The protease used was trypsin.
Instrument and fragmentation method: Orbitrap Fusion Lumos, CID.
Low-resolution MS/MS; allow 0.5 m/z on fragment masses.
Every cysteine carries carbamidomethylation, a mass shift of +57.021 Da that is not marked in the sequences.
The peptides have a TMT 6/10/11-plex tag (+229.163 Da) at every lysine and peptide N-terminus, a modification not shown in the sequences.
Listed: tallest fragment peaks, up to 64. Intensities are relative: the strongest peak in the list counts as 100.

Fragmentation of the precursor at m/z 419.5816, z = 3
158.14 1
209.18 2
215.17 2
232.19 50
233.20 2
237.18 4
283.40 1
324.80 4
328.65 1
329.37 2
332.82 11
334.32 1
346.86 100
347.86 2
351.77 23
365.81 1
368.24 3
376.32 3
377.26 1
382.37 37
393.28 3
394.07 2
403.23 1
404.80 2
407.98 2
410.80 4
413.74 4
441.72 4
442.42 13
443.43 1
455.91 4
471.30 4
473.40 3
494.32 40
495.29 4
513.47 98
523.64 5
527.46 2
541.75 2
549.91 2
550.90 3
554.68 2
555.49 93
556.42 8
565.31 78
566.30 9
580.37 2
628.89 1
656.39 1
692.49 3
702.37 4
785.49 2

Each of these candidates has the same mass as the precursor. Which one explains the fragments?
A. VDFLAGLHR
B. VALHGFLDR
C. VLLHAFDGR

C fits best. Matches (b and y ions) = 2 for A, 5 for B and 16 for C.

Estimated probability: 0.99
Identified fragments: 232.19 = y2, 494.32 = y4, 565.31 = y5, 702.37 = y6, 351.77 = y6++, 329.37 = b1, 442.42 = b2, 555.49 = b3, 692.49 = b4, 346.86 = b4++, 382.37 = b5++, 513.47 = b7++, 215.17 = y2-NH3, 443.43 = b2 isotope, 495.29 = y4 isotope, 556.42 = b3 isotope, 566.30 = y5 isotope